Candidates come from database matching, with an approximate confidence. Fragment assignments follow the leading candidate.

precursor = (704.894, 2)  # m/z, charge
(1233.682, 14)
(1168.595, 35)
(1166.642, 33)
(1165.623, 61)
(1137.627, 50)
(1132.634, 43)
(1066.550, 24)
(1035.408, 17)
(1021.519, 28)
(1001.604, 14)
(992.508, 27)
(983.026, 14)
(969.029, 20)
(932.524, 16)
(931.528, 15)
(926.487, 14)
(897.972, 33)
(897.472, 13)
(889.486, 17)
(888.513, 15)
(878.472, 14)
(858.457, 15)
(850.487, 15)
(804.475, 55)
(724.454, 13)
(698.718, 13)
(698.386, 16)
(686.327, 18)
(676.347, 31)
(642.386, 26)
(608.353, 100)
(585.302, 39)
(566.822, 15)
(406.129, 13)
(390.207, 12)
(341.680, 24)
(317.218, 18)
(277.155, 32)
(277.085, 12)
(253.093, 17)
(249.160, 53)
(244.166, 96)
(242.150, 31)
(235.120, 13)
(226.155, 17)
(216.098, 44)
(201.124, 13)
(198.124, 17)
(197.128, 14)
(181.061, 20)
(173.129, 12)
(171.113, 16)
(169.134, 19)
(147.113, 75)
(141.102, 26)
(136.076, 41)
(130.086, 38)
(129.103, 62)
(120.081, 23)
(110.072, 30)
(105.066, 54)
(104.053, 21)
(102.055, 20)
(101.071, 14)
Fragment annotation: 101.071: immonium Q; 104.053: immonium M; 120.081: immonium F; 129.103: y1-H2O; 130.086: y1-NH3; 136.076: immonium Y; 147.113: y1; 226.155: y2-H2O; 244.166: y2; 249.160: a2; 277.155: b2; 566.822: y9^2; 888.513: y7; 1001.604: y8; 1066.550: b8; 1132.634: y9; 1137.627: a9; 1165.623: b9
Leading candidate: YIMIFRNQVPK
Match confidence: 99%
Competing matches: none
Molecular formula: C66H105N17O15S
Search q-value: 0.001
From protein: Exportin-2 (Cse1l, Q9ERK4)

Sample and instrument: The sample originates from Mus musculus. Protease: trypsin. Mass spectrometer Q Exactive HF, fragmentation HCD.